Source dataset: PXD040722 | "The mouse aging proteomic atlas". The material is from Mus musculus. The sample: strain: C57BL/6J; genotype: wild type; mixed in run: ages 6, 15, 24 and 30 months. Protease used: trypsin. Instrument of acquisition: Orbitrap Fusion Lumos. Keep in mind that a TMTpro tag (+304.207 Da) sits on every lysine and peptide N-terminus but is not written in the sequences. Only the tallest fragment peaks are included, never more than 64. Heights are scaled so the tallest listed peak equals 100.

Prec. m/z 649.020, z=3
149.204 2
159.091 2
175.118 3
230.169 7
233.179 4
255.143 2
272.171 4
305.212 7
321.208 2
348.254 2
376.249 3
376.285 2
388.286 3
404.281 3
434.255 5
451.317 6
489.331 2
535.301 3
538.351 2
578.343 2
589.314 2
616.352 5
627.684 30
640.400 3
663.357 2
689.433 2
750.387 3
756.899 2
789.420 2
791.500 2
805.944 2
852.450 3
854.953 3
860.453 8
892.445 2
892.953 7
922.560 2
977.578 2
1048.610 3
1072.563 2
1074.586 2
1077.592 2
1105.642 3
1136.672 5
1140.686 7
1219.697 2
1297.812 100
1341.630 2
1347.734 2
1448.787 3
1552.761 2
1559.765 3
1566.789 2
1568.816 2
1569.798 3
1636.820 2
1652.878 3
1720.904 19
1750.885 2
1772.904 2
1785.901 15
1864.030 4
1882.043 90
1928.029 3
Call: ETQSM[Oxidation]AWSKPR
Chance of being right: 90%
Mods: oxidation on M5
Calculated mass: 1944.0384 Da
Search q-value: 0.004
Species: Mus musculus
Measured neutral mass: 1944.038 Da
Residues whose order the peaks leave open: S8-K9
Annotated peaks:
y1+ 175.118
y2+ 272.171
y4+ 791.500
y5+ 977.578
y6+ 1048.610
b1+ 434.255
b2+ 535.301
b3+ 663.357
b4+ 750.387
y2-NH3+ 255.143
parent-CH4SO+++ 627.684
imm W 159.091
intact tag 305.212